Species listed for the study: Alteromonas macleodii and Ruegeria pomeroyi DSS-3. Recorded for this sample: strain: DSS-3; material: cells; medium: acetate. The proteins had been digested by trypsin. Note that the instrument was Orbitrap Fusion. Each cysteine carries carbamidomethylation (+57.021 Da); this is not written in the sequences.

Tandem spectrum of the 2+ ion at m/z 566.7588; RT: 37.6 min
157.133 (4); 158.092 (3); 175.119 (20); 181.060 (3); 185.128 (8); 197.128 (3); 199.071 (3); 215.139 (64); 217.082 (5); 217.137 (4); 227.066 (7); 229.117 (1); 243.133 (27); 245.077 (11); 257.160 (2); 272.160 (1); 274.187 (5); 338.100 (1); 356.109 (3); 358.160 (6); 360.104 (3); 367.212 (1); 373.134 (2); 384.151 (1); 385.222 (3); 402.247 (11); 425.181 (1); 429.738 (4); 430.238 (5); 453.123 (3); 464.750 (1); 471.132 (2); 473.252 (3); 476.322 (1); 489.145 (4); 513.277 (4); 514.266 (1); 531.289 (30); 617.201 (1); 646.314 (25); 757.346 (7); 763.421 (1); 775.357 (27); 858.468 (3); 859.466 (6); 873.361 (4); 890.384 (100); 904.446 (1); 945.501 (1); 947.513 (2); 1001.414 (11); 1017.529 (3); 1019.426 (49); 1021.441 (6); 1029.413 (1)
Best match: IEDEDEQVR
Conf.: 99%
Theoretical neutral mass: 1131.5044 Da
Precursor error: -1.2 ppm
Backbone bonds with an ion: 8 of 8
Source protein: Carbonic anhydrase (SPO3715, Q5LM49)
Residues: 152-160
Species: Ruegeria pomeroyi
Precursor neutral mass: 1131.503 Da
Stretches of unproven order: none
Identified fragments:
157.133 (4) = unknown; 158.092 (3) = y1-NH3; 175.119 (20) = y1; 181.060 (3) = unknown; 185.128 (8) = unknown; 197.128 (3) = unknown; 199.071 (3) = unknown; 215.139 (64) = a2; 217.082 (5) = int(ED-CO); 217.137 (4) = unknown; 227.066 (7) = int(ED-H2O); 229.117 (1) = unknown; 243.133 (27) = b2; 245.077 (11) = int(ED); 257.160 (2) = y2-NH3; 272.160 (1) = unknown; 274.187 (5) = y2; 338.100 (1) = unknown; 356.109 (3) = unknown; 358.160 (6) = b3; 360.104 (3) = int(DED); 367.212 (1) = unknown; 373.134 (2) = int(DEQ); 384.151 (1) = unknown; 385.222 (3) = y3-NH3; 402.247 (11) = y3; 425.181 (1) = unknown; 429.738 (4) = unknown; 430.238 (5) = unknown; 453.123 (3) = unknown; 464.750 (1) = unknown; 471.132 (2) = unknown; 473.252 (3) = unknown; 476.322 (1) = unknown; 489.145 (4) = int(EDED); 513.277 (4) = y4-H2O; 514.266 (1) = y4-NH3; 531.289 (30) = y4; 617.201 (1) = unknown; 646.314 (25) = y5; 757.346 (7) = y6-H2O; 763.421 (1) = unknown; 775.357 (27) = y6; 858.468 (3) = unknown; 859.466 (6) = unknown; 873.361 (4) = y7-NH3; 890.384 (100) = y7; 904.446 (1) = unknown; 945.501 (1) = unknown; 947.513 (2) = unknown; 1001.414 (11) = y8-H2O; 1017.529 (3) = unknown; 1019.426 (49) = y8; 1021.441 (6) = unknown; 1029.413 (1) = unknown